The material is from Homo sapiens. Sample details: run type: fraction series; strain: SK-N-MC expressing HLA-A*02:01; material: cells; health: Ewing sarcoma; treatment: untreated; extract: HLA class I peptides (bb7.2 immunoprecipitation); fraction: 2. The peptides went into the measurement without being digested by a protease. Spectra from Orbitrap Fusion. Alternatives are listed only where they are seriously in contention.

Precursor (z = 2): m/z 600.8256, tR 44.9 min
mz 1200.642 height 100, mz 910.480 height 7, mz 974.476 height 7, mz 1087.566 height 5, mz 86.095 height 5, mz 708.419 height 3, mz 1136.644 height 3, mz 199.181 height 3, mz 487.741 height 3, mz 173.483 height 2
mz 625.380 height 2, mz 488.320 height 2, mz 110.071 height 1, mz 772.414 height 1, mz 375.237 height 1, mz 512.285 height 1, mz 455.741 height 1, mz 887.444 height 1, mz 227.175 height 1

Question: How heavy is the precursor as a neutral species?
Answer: 1199.637 Da. Working: subtract the proton mass 1.00728 from the m/z, then multiply by 2.

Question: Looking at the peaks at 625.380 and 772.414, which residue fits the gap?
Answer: Here the gap is 147.034, a match for methionine (M) with oxidation with its residue mass of 147.035.

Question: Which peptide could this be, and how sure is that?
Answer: ILSDM(+15.99)HLRSI, probability 99%

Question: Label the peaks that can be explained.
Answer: 86.095 [imm(L/I)]; 110.071 [imm(H)]; 199.181 [a2]; 227.175 [b2]; 375.237 [y3]; 455.741 [y8-CH4SO^2]; 487.741 [y8^2]; 488.320 [y4]; 625.380 [y5]; 708.419 [y6-CH4SO]; 772.414 [y6]; 887.444 [y7]; 910.480 [y8-CH4SO]; 974.476 [y8]; 1087.566 [y9]; 1200.642 [prec]